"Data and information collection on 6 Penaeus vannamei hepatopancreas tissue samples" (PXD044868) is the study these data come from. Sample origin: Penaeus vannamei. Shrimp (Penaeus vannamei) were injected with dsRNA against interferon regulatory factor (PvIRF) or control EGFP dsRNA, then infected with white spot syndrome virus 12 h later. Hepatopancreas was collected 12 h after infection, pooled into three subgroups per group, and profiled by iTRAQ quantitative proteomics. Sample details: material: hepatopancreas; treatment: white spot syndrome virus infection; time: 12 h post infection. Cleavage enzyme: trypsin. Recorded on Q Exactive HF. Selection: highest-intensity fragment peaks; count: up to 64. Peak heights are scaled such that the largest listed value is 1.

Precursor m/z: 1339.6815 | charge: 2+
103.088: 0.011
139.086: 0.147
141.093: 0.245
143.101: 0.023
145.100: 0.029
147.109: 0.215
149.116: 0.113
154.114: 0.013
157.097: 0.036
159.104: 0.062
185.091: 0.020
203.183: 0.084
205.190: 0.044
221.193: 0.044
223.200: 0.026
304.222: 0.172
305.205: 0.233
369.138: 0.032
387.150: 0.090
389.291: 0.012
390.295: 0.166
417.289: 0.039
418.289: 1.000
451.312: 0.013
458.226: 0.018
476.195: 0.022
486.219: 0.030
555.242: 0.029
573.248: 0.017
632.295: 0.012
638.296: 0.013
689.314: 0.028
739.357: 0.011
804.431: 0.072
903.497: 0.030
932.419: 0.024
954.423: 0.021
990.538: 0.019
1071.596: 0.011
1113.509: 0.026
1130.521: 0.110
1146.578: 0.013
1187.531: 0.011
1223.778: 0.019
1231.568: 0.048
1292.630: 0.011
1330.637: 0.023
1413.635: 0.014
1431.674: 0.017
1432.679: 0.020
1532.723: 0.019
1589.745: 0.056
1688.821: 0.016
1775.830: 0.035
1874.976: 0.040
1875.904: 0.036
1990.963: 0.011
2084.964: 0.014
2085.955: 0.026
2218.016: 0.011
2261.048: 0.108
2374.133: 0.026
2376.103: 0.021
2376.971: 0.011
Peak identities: 476.20 is y(5), 632.30 is y(6) +R, 689.31 is y(7) +G, 932.42 is y(9) +GW, 1130.52 is y(11) +PT, 1231.57 is y(12) +T, 1330.64 is y(13) +V, 1431.67 is y(14) +T, 1532.72 is y(15) +T, 1589.75 is y(16) +G, 1688.82 is y(17) +V, 1775.83 is y(18) +S, 2261.05 is y(23), 418.29 is b(1) +(itraq8)-L, 804.43 is b(5), 903.50 is b(6) +V, 990.54 is b(7) +S, 1113.51 is y(11)-NH3, 1071.60 is b(8)-H2O, 390.30 is a(1), 157.10 is int. VG, 185.09 is int. PS, 387.15 is int. PSSD, 486.22 is int. PSSDV, 573.25 is int. PSSDVS, 1432.68 is y(14) isotope
Candidate sequences:
1. (itraq8)-LPSSDVSVGTTVTPTGWGRPSDSA (0.99)
PTMs: an iTRAQ 8-plex tag on the N-terminus | Molecular formula: C108[13C]7H184N31[15N]O41 | Matched intensity: 52% | Bonds covered: 14 of 23